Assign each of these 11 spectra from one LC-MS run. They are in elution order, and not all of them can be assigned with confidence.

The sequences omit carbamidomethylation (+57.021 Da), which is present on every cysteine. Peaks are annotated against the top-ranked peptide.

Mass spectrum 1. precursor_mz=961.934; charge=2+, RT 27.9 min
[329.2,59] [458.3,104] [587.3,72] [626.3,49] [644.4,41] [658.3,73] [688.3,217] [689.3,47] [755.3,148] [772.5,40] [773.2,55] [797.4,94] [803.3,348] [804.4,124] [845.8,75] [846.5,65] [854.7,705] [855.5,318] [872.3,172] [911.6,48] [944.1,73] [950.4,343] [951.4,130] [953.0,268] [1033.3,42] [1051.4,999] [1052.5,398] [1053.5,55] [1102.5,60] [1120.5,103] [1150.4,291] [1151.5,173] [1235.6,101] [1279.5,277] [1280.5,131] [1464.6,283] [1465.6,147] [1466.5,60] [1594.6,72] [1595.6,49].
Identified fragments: y3 +GPR 329.2; y4 +E 458.3; y5 +E 587.3; y6 +T 688.3; y7 +D 803.3; y8 +F 950.4; y9 +T 1051.4; y10 +V 1150.4; y11 +E 1279.5; y13 +GQ 1464.6; y14++ +E 797.4; y15++ +N(deam) 854.7; y16++ +L 911.6; b6 644.4; b7 +E 773.2; b8 +V 872.3; b10 +TF 1120.5; b11 +D 1235.6; b14 +TEE 1594.6; y9-H2O 1033.3; y15-H2O++ 845.8; b6-H2O 626.3; b7-H2O 755.3; b10-H2O 1102.5; parent-H2O++ 953.0; y6 iso1 689.3; y7 iso1 804.4; y8 iso1 951.4; y9 iso1 1052.5; y10 iso1 1151.5; y11 iso1 1280.5; b14 iso1 1595.6
Candidate peptides:
1) TLN(deam)EGQEVTFDTEEGPR - good, 95%
Monoisotopic mass: 1921.8541 Da

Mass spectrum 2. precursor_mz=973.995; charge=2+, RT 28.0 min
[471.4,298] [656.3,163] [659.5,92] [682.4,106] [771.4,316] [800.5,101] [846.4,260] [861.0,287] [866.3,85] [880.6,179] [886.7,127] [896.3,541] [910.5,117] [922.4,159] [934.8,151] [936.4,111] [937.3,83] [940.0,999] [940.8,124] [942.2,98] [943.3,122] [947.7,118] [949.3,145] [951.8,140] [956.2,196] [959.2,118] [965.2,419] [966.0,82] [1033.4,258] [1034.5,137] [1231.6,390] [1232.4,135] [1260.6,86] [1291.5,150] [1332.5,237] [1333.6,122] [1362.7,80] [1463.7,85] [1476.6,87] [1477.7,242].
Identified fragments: y5 471.4; y7 +GQ 656.3; y8 +D 771.4; y10 +YV 1033.4; y13 +TN(deam)I 1362.7; y14 +T 1463.7; y17++ +NGG 846.4; b13 1291.5; b15 +GQ 1476.6; y18++ or b10-H2O 896.3; parent-H2O++ 965.2; y10 iso1 1034.5
Candidate peptides:
1) GVVNGGTTN(deam)IYVDGQPVAGK - speculative, 25%
2) GVVN(deam)GGTTNIYVDGQPVAGK - speculative, 15%
The peaks do not settle the modification site.

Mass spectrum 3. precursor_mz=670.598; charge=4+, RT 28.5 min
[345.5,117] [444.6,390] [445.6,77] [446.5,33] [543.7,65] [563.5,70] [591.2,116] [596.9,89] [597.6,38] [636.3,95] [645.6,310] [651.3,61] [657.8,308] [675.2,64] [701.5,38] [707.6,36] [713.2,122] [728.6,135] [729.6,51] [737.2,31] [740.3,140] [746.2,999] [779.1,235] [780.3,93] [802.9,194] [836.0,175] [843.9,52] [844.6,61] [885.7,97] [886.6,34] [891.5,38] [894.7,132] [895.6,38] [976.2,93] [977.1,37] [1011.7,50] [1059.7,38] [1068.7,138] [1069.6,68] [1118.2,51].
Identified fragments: y3 +AVR 345.5; y4 +V 444.6; y6 +NV 657.8; y7 +A 728.6; y14++ 740.3; b17++ 894.7; b18++ +Y 976.2; b19++ +A 1011.7; b21++ +NV 1118.2; b21+++ 746.2; b22+++ +V 779.1; b23+++ +A 802.9; b17-H2O++ 885.7; b20-H2O++ 1059.7; b20++ or b10-NH3 1068.7; y4 iso1 445.6; y7 iso1 729.6
Candidate peptides:
1) VTDALAKEEKDSEAAQTYANVVAVR selected as M+1 - good, 90%
Monoisotopic mass: 2677.3559 Da

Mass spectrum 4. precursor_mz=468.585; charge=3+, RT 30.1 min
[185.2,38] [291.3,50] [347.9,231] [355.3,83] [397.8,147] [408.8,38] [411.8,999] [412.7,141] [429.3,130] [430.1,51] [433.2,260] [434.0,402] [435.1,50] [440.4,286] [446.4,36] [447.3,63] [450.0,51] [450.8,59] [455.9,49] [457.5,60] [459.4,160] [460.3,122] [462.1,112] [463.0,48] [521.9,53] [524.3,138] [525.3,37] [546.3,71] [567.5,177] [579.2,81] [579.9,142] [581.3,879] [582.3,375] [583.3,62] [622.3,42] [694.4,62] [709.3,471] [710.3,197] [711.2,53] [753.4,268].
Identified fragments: y4 524.3; y5 +G 581.3; y5++ 291.3; y6 +I 694.4; y6++ 347.9; y7++ +Y 429.3; b4 546.3; b5 +Y 709.3; b5++ 355.3; b6++ +I 411.8; b7++ +G 440.4; b8++ +Y 521.9; b9++ +D 579.2; y4 iso1 525.3; y5 iso1 582.3; b5 iso1 710.3
Candidate peptides:
1) RFLEYIGYDVK selected as M+1 - firm, 99%
Monoisotopic mass: 1401.7293 Da

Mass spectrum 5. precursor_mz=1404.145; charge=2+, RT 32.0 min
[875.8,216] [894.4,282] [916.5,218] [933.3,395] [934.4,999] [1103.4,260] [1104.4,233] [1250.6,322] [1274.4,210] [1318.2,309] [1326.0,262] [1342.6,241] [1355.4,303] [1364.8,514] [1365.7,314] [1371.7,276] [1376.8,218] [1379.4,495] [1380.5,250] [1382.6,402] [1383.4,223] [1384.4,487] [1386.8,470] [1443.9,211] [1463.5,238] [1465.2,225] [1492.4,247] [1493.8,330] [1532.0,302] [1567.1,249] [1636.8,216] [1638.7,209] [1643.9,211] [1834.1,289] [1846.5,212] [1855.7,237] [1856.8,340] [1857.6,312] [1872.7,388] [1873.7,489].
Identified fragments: y10 933.3; y12 +AV 1103.4; y13 +F 1250.6; y14 +N 1364.8; y16 +GA 1492.4; b17 1872.7; b17-NH3 1855.7; a12 1342.6; y14 iso1 1365.7; b17 iso1 1873.7
Candidate peptides:
1) VCYLDEYQGNAGANFAVSTENGGLGAK selected as M+2 - speculative, 30%
2) VCYLDEYQGNAGAN(deam)FAVSTENGGLGAK selected as M+1 - speculative, 10%
3) VCYLDEYQGN(deam)AGANFAVSTENGGLGAK selected as M+1 - speculative, 10%
Deamidation and a 13C precursor both add about 1 Da.

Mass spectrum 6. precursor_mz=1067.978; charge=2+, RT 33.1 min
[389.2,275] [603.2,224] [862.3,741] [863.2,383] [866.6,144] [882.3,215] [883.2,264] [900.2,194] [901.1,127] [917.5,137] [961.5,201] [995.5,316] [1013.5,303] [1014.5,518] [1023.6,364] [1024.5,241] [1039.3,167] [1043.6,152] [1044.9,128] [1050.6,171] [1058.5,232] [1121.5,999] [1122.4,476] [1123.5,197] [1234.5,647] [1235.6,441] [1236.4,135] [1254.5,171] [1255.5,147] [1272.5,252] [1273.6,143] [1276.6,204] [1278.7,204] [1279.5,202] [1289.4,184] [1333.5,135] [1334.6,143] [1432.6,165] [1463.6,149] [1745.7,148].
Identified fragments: y4 389.2; y6 +DV 603.2; y8 +CV 862.3; y9 +V 961.5; y10 +C 1121.5; y11 +I 1234.5; y12 +V 1333.5; b7 900.2; b8 +I 1013.5; b10 +CV 1272.5; b11 +C 1432.6; b14 +VDV 1745.7; b7-H2O 882.3; b8-H2O 995.5; b10-H2O 1254.5; parent-H2O++ 1058.5; y8 iso1 863.2; b7 iso1 901.1; y10 iso1 1122.4; y11 iso1 1235.6; b10-H2O iso1 1255.5; b10 iso1 1273.6
Candidate peptides:
1) ETYDYEVICVCVDVGQGK selected as M+1 - good, 90%
Monoisotopic mass: 2132.9395 Da

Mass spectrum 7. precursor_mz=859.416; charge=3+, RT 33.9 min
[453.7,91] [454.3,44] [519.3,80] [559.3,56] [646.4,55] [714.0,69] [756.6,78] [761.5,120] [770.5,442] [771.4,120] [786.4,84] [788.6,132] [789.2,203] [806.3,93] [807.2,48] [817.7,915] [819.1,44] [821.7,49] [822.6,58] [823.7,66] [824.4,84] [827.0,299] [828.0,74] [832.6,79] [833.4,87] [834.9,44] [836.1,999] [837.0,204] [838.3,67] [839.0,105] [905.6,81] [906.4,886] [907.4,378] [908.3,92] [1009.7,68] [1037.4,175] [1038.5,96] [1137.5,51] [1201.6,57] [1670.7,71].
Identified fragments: y5 559.3; y6 +S 646.4; y8 +PY 906.4; y8++ 453.7; y9 +M 1037.4; y9++ 519.3; b11 1137.5; b13++ +CE 714.0; b14++ +L 770.5; b15 +M 1670.7; b15++ 836.1; b18++ +PYS 1009.7; b22++ 1201.6; b15-H2O++ 827.0; b14-H2O++ or y13-NH3++ 761.5; y8 iso1 907.4
Candidate peptides:
1) MTLEGAHVQAVCELMPYSN(deam)GLVR - good, 85%
Monoisotopic mass: 2575.2233 Da

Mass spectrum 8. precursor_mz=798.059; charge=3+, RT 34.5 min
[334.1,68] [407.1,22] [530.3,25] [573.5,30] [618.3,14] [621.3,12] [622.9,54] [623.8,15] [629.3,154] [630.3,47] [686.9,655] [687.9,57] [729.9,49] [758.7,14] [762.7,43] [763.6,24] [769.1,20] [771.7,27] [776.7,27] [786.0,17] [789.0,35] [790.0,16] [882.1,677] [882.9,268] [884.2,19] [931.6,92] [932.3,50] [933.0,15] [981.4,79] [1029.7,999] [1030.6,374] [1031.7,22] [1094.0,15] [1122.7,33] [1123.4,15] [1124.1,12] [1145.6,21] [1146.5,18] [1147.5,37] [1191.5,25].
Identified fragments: y3 +MEK 407.1; y9 1145.6; y9++ 573.5; y10++ +V 622.9; y14++ 882.1; y15++ +V 931.6; y17++ +PV 1029.7; y17+++ 686.9; y18+++ +E 729.9; y19++ +G 1122.7; b3 +FGE 334.1; b5 +PV 530.3; b6 +V 629.3; b10 1147.5; b6 iso1 630.3; y9 iso1 1146.5
Candidate peptides:
1) FGEPVVPEYEVPYHIDIMEK selected as M+1 - firm, 99%
Monoisotopic mass: 2390.1504 Da

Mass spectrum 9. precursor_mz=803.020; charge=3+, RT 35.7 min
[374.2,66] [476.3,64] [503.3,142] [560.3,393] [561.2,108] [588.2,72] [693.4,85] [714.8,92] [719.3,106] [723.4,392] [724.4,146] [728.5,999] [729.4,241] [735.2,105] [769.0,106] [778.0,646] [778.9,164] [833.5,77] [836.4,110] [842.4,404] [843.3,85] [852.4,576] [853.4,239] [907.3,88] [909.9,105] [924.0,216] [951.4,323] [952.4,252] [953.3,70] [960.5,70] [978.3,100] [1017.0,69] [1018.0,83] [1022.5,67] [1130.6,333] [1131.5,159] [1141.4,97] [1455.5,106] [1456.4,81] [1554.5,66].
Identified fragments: y3 +NLK 374.2; y4 +E 503.3; y5 +G 560.3; y6 +Y 723.4; y7 +E 852.4; y8 +V 951.4; y8++ 476.3; y9 +A 1022.5; y12++ +YDQ 714.8; y15++ +GDA 836.4; y16++ +F 909.9; y18++ +DT 1018.0; b6 588.2; b7 +F 735.2; b9 +GD 907.3; b10 +A 978.3; b11 +Y 1141.4; b14 +DQA 1455.5; b14++ 728.5; b15 +V 1554.5; b15++ 778.0; b16++ +E 842.4; b17++ +Y 924.0; b19++ +GE 1017.0; b21++ +NL 1130.6; b14-H2O++ 719.3; b15-H2O++ 769.0; b16-H2O++ 833.5; y5 iso1 561.2; y6 iso1 724.4; y7 iso1 853.4; b14 iso1 1456.4
Candidate peptides:
1) DGAQDTFGDAYDQAVEYGENLK selected as M+1 - firm, 99%
Monoisotopic mass: 2405.0295 Da

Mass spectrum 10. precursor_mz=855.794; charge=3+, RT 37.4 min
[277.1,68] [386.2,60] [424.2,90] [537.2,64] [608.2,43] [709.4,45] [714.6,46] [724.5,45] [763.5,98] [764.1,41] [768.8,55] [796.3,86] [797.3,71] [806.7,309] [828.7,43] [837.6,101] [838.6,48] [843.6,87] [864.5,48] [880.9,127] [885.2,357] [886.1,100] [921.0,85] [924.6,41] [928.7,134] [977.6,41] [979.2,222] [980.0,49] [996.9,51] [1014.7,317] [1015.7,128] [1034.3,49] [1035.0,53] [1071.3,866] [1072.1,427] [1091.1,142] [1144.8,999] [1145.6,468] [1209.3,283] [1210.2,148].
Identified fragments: y2 +EE 277.1; y3 +F 424.2; y4 +L 537.2; y5 +A 608.2; y6 +T 709.4; y7 +S 796.3; y15++ 864.5; y16++ +L 921.0; y17++ +L 977.6; b7 724.5; b8 +L 837.6; b15++ 828.7; b16++ +L 885.2; b17++ +S 928.7; b18++ +T 979.2; b19++ +A 1014.7; b20++ +L 1071.3; b21++ +F 1144.8; b21+++ 763.5; b22++ +E 1209.3; b22+++ 806.7; b8 iso1 838.6
Candidate peptides:
1) GKNIVVLLPDTGERYLSTALFEE selected as M+1 - firm, 99%
Monoisotopic mass: 2563.3534 Da

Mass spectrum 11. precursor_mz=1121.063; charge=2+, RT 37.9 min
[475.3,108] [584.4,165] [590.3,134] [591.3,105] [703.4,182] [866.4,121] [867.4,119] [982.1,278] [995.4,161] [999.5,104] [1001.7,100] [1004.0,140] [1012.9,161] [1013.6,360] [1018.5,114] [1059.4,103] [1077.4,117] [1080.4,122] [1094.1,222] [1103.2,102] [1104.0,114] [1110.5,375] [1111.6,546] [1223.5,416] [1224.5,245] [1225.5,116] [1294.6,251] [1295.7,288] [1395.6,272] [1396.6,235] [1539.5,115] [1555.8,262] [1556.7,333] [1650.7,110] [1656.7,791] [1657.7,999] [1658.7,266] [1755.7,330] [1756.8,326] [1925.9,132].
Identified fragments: y4 475.3; y5 +D 590.3; y6 +L 703.4; y7 +Y 866.4; y8 +E 995.4; y9 +D 1110.5; y10 +I 1223.5; y11 +A 1294.6; y12 +T 1395.6; y13 +C 1555.8; y14 +T 1656.7; y15 +V 1755.7; y17 +GL 1925.9; y18++ +V 1012.9; y19++ +Q 1077.4; b6 584.4; b15 1650.7; y18-H2O++ 1004.0; b10-H2O 999.5; parent-H2O++ 1111.6; y10 iso1 1224.5; y12 iso1 1396.6; y14 iso1 1657.7; y15 iso1 1756.8
Candidate peptides:
1) SQVGLVTCTAIDEYLDNTIK selected as M+1 - firm, 99%
Monoisotopic mass: 2239.1042 Da

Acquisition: The sample originates from Eubacterium limosum. Sample conditions: strain: ATCC 8486; genome: CP019962.1; material: cells; treatment: gamma-butyrobetaine as growth substrate; dose: 50 mM; medium: defined anaerobic low salt medium. The enzyme used for digestion was trypsin. What were the spectra measured on? Orbitrap Fusion. Fragment m/z values are accurate only to about 0.5.